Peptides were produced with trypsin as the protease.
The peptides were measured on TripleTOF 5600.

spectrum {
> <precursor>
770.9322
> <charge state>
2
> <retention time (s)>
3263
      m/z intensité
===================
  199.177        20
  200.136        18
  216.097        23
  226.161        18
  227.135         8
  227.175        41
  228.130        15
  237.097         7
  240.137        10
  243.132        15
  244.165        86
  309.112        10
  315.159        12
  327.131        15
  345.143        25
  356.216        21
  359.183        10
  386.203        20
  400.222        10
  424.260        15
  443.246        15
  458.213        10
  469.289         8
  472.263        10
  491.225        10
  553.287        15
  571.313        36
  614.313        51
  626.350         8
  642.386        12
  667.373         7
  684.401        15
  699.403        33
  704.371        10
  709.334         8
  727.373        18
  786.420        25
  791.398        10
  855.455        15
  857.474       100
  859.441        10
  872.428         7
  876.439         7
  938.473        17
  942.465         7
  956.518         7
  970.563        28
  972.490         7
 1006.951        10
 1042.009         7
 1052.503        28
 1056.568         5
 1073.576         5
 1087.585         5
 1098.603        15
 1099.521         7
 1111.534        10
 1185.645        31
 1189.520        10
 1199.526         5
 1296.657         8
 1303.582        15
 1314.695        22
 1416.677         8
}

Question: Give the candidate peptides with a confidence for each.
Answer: LLESQIASGGIIDPK
Assignment confidence: confident, 99%

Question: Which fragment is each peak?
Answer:
244.165	y2 +PK
642.386	y6
699.403	y7 +G
857.474	y9 +AS
970.563	y10 +I
1098.603	y11 +Q
1185.645	y12 +S
1314.695	y13 +E
227.175	b2 +LL
356.216	b3 +E
443.246	b4 +S
571.313	b5 +Q
684.401	b6 +I
956.518	b10
227.135	y2-NH3
1296.657	y13-H2O
553.287	b5-H2O
667.373	b6-NH3
199.177	a2
216.097	SQ internal
243.132	LE internal
327.131	ESQ-H2O internal
345.143	ESQ internal
400.222	SQIA internal

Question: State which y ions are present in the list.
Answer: y2, y6, y7, y9, y10, y11, y12 and y13.